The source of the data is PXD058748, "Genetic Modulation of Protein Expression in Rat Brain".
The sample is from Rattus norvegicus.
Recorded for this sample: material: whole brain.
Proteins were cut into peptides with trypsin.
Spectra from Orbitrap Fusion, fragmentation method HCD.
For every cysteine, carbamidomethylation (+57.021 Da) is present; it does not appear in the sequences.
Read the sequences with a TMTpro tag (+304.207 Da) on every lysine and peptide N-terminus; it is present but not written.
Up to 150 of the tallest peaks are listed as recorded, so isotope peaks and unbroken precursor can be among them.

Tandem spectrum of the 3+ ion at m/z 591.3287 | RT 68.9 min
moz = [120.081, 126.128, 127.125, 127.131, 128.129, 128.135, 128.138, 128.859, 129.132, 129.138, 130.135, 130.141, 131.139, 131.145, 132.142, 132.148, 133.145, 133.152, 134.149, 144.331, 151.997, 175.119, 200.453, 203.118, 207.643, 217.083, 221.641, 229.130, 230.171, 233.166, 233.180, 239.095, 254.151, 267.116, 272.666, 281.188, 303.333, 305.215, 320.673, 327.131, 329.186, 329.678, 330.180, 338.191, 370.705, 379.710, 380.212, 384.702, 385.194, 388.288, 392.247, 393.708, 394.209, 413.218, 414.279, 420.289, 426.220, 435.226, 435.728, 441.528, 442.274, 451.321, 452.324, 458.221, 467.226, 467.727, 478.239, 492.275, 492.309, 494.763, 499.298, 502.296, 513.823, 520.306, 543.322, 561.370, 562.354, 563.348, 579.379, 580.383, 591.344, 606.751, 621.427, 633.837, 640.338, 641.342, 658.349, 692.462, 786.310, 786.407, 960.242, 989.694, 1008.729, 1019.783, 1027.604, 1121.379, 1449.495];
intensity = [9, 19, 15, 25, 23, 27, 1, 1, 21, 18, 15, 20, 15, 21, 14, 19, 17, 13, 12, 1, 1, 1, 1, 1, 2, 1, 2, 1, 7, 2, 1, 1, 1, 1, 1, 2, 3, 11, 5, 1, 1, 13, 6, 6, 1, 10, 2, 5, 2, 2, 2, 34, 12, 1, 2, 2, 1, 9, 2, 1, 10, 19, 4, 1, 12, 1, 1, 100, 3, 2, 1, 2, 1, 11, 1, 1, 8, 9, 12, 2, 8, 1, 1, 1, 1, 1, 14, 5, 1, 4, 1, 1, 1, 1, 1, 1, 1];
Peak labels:
451.321: y1
579.379: y2
692.462: y3
442.274: b1
221.641: b1^2
543.322: b2
658.349: b3
329.678: b3^2
786.407: b4
393.708: b4^2
467.226: b5^2
561.370: y2-18
562.354: y2-17
640.338: b3-18
320.673: b3-18^2
384.702: b4-18^2
385.194: b4-17^2
458.221: b5-18^2
414.279: a1
217.083: int TD
120.081: imm F
305.215: intact tag
126.128: reporter
127.125: reporter
127.131: reporter
128.129: reporter
128.135: reporter
128.138: reporter
129.132: reporter
129.138: reporter
130.135: reporter
130.141: reporter
131.139: reporter
131.145: reporter
132.142: reporter
132.148: reporter
133.145: reporter
133.152: reporter
134.149: reporter
330.180: b3^2 M+1
394.209: b4^2 M+1
452.324: y1 M+1
467.727: b5^2 M+1
580.383: y2 M+1
641.342: b3-18 M+1
Top hit: HTDQM(ox)FLQK
ID confidence: 99%
Modifications: oxidation on M5 | Precursor error: +3.3 ppm | Backbone bonds with an ion: 8 of 8 | Taxon: Rattus norvegicus | Precursor neutral mass: 1770.964 Da